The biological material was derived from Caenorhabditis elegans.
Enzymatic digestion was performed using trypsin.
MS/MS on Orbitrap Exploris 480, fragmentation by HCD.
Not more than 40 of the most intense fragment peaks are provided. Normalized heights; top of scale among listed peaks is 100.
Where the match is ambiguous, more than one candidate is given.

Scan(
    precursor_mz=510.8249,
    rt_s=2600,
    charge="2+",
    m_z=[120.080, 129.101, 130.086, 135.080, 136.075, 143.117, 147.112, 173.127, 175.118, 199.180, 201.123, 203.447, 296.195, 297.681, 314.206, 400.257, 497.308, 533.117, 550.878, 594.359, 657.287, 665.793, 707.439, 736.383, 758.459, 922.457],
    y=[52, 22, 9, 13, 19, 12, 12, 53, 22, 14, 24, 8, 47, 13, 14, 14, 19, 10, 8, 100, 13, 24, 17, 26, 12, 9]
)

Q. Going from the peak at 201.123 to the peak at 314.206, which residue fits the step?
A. A gap of 113.083 fits leucine or isoleucine (L/I), residue mass 113.084.

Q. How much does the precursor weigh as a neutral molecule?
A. 1019.635 Da, the result of (m/z minus 1.00728) times 2.

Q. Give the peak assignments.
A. y1-18 (129.101), y1-17 (130.086), y1 (147.112), a2 (173.127), b2 (201.123), b3-18 (296.195), y6(2+) (297.681), b3 (314.206), y4 (400.257), y5 (497.308), y6 (594.359), y7 (707.439)

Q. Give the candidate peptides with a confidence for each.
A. ISLLPPPGVK (prob. 0.99)

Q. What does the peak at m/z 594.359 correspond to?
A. m/z 594.359, ion y6, the last 6 residues (PPPGVK), charge 1+.